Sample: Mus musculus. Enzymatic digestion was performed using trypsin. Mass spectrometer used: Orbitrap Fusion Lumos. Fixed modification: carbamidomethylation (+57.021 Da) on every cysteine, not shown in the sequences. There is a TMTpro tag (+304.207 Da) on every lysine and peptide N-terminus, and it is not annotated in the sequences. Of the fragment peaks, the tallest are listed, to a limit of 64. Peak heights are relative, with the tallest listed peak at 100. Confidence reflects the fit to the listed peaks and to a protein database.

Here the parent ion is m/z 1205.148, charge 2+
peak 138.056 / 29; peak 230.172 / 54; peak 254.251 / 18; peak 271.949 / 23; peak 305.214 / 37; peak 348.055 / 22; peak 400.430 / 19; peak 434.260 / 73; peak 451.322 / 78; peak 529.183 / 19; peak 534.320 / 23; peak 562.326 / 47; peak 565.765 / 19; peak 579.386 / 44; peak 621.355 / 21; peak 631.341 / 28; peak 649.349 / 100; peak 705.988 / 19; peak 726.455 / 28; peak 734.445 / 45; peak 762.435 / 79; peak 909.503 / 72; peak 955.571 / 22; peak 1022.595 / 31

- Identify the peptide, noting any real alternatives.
  * EQSLFLSTDEGATFQK (prob. 0.99)

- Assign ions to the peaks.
  y1 at 451.322, y2 at 579.386, y3 at 726.455, y6 at 955.571, b1 at 434.260, b2 at 562.326, b3 at 649.349, b4 at 762.435, b5 at 909.503, b6 at 1022.595, b3-H2O at 631.341, a2 at 534.320, a3 at 621.355, a4 at 734.445, intact tag at 305.214